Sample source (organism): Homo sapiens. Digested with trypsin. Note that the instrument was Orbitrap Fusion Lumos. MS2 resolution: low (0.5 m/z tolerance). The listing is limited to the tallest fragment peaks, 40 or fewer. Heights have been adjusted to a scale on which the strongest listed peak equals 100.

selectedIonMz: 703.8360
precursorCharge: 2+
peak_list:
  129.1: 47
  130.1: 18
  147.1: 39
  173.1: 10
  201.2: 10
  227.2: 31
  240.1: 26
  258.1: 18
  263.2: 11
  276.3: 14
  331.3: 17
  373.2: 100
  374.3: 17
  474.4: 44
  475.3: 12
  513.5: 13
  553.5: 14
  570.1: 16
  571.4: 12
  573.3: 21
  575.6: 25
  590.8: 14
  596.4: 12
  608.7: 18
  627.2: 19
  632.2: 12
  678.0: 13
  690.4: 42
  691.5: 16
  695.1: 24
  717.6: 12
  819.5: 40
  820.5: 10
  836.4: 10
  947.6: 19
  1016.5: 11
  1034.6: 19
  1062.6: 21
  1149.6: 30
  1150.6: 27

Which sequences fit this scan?
GSLSDKESETPEK, probability 0.99

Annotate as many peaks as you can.
y1-H2O 129.1 | y1 147.1 | b3-H2O 240.1 | b3 258.1 | y2 276.3 | y3 373.2 | y3 M+1 374.3 | y4 or y8^2+ 474.4 | b6-NH3 571.4 | y10^2+ 575.6 | y11^2+ 632.2 | y6 690.4 | y6 M+1 691.5 | parent-H2O^2+ 695.1 | y7 819.5 | y7 M+1 820.5 | y8 947.6 | b10-H2O 1016.5 | b10 1034.6 | y9 1062.6 | y10 1149.6 | y10 M+1 1150.6

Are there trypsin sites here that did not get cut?
It contains 1, located after K6.

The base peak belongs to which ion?
Assignment for m/z 373.2: y3, i.e. the last 3 residues (PEK), charge 1+.